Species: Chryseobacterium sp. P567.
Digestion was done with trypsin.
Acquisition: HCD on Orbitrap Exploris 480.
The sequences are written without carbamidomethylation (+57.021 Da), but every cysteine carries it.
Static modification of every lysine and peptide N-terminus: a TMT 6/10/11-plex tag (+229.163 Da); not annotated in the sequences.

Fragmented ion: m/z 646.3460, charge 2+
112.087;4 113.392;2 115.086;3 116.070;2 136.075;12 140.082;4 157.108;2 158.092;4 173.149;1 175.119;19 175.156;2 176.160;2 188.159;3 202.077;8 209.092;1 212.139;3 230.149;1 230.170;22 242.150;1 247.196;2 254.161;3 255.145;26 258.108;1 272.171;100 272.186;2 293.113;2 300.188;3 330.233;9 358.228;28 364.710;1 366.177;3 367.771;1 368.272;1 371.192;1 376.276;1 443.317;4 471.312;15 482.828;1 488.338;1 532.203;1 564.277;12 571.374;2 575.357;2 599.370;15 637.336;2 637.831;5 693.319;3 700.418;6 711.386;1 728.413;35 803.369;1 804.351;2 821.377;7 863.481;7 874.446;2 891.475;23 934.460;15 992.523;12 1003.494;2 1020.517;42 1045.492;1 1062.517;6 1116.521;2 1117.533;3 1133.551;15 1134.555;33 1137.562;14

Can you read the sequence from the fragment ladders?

With a charge of 2+, the precursor at m/z 646.3460 amounts to 1290.677 Da as a neutral molecule.

y series read C-terminus first; origin at water plus a proton (19.018):
y1 175.119: +156.101 = R
y2 272.171: +97.052 = P
y4 564.277: +292.106 = a gap, perhaps E + Y
y5 693.319: +129.042 = E
y6 821.377: +128.058 = Q
y7 934.460: +113.083 = L/I
From the final y ion to the whole peptide (MH+): 357.22 = Q with the terminal +229.16

b ions, from the N-terminus, starting at a proton (1.007):
b1 358.228: +357.221 = Q with the terminal +229.16
b2 471.312: +113.084 = L/I
b3 599.370: +128.058 = Q
b4 728.413: +129.043 = E
b5 891.475: +163.062 = Y
b6 1020.517: +129.042 = E
Delta (MH+ - H2O - last b): 253.16 = a gap, perhaps P + R

Answer: the peptide is QIQEYEPR, with calculated mass 1290.677 Da. The steps do not tell L from I, so the letters chosen there are not shown by the ladders.

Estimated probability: 99%
Assignments:
- immonium R-NH3, 112.087
- immonium Y, 136.075
- y1-H2O, 157.108
- y1-NH3, 158.092
- y1, 175.119
- intact tag, 230.170
- int IQ, 242.150
- y2-H2O, 254.161
- y2-NH3, 255.145
- int QE, 258.108
- y2, 272.171
- int EY, 293.113
- a1, 330.233
- b1, 358.228
- int IQE, 371.192
- a2, 443.317
- b2, 471.312
- y4, 564.277
- a3, 571.374
- b3, 599.370
- precursor-H2O 2+, 637.336
- precursor-NH3 2+, 637.831
- y5, 693.319
- a4, 700.418
- b4-NH3, 711.386
- b4, 728.413
- y6-H2O, 803.369
- y6-NH3, 804.351
- y6, 821.377
- a5, 863.481
- b5-NH3, 874.446
- b5, 891.475
- y7, 934.460
- a6, 992.523
- b6-NH3, 1003.494
- b6, 1020.517